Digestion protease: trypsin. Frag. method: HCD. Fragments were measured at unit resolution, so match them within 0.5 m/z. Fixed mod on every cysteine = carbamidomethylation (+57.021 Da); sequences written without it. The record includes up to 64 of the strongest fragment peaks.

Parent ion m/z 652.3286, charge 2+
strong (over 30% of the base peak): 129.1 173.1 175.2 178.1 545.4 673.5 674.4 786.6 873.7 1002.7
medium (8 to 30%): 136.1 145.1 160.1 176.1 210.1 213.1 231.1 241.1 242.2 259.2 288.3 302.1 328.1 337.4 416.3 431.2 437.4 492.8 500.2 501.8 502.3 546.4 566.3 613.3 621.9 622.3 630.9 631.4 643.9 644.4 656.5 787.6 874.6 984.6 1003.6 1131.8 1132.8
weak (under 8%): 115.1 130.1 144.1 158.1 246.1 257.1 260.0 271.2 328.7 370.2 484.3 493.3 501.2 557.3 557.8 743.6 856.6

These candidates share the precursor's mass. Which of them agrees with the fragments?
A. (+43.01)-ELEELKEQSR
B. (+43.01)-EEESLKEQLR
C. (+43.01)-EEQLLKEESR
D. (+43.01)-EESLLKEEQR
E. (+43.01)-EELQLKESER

B
Tally of matched b and y ions: 4 for A, 17 for B, 10 for C, 10 for D and 9 for E.

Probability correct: 0.90
Explained peaks: 145.1: a1, 158.1: y1-NH3, 173.1: b1, 175.2: y1, 271.2: y2-NH3, 288.3: y2, 302.1: b2, 337.4: y5(2+), 416.3: y3, 431.2: b3, 437.4: y7(2+), 500.2: b4-H2O, 501.8: y8(2+), 545.4: y4, 546.4: y4 13C, 566.3: y9(2+), 613.3: b5-H2O, 631.4: b5, 656.5: y5-NH3, 673.5: y5, 674.4: y5 13C, 786.6: y6, 787.6: y6 13C, 856.6: y7-NH3, 873.7: y7, 874.6: y7 13C, 984.6: y8-H2O, 1002.7: y8, 1003.6: y8 13C, 1131.8: y9, 1132.8: y9 13C